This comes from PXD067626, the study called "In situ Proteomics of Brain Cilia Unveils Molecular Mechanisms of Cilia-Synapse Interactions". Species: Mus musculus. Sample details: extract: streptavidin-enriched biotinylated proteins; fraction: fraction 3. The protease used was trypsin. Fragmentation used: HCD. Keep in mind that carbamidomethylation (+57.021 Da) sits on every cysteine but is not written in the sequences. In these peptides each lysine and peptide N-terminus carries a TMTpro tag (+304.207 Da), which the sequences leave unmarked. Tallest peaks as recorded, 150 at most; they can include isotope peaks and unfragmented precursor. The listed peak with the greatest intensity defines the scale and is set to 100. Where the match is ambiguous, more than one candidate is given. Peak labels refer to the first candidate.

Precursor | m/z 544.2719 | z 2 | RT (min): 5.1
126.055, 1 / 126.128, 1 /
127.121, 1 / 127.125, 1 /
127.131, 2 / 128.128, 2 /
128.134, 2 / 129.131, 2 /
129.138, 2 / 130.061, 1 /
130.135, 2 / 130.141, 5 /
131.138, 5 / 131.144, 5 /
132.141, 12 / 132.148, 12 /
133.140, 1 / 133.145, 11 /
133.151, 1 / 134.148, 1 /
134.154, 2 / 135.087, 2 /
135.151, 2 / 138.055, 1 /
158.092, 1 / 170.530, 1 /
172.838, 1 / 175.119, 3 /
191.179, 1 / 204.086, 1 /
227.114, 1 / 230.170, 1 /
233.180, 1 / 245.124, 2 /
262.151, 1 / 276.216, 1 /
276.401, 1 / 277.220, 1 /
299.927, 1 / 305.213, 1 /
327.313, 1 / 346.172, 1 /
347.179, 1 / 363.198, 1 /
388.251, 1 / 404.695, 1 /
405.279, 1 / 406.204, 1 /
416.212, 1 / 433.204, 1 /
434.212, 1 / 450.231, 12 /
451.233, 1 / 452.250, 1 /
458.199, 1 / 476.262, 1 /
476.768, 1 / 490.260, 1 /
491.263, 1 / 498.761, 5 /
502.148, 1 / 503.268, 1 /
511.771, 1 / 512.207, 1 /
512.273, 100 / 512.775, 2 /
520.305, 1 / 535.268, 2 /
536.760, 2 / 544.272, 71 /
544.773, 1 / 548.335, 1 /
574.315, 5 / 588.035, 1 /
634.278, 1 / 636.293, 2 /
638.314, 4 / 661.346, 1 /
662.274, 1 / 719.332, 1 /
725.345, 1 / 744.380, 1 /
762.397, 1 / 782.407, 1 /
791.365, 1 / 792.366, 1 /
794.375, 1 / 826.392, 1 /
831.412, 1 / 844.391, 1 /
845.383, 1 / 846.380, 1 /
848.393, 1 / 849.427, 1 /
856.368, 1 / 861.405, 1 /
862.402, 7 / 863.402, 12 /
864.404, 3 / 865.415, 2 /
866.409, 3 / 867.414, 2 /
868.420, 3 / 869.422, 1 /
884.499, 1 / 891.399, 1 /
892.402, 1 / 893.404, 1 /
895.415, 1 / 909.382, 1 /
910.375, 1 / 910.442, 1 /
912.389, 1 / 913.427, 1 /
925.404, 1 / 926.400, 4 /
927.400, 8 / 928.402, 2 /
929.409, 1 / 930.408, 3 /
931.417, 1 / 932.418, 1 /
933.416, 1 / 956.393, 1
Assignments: 126.128 reporter ion, 127.121 reporter ion, 127.125 reporter ion, 127.131 reporter ion, 128.128 reporter ion, 128.134 reporter ion, 129.131 reporter ion, 129.138 reporter ion, 130.135 reporter ion, 130.141 reporter ion, 131.138 reporter ion, 131.144 reporter ion, 132.141 reporter ion, 132.148 reporter ion, 133.140 reporter ion, 133.145 reporter ion, 133.151 reporter ion, 134.148 reporter ion, 134.154 reporter ion, 135.151 reporter ion, 158.092 y1-17, 175.119 y1, 245.124 y2-17, 262.151 y2, 305.213 whole tag, 346.172 y3-17, 363.198 y3, 433.204 y4-17, 450.231 y4, 451.233 y4 isotope, 452.250 b1, 512.273 p-64^2, 512.775 p-64^2 isotope, 535.268 p-18^2, 544.272 p^2, 544.773 p^2 isotope, 574.315 b3-64, 636.293 y6, 638.314 b3, 661.346 b4-64, 725.345 b4, 762.397 b5-64, 826.392 b5, 849.427 b6-64, 895.415 b6-18, 913.427 b6
Best candidate: M(+15.99)ADSTSR 99%
Theoretical neutral mass: 1086.5300 Da | Error: -0.7 ppm | Explained intensity: 76% | Backbone bonds with an ion: 5 of 6 | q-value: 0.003 | Protein: V-type proton ATPase catalytic subunit A (Atp6v1a, P50516) | Measured neutral mass: 1086.529 Da | Specificity: one end was not made by the enzyme | Order not shown by the fragments: A2-D3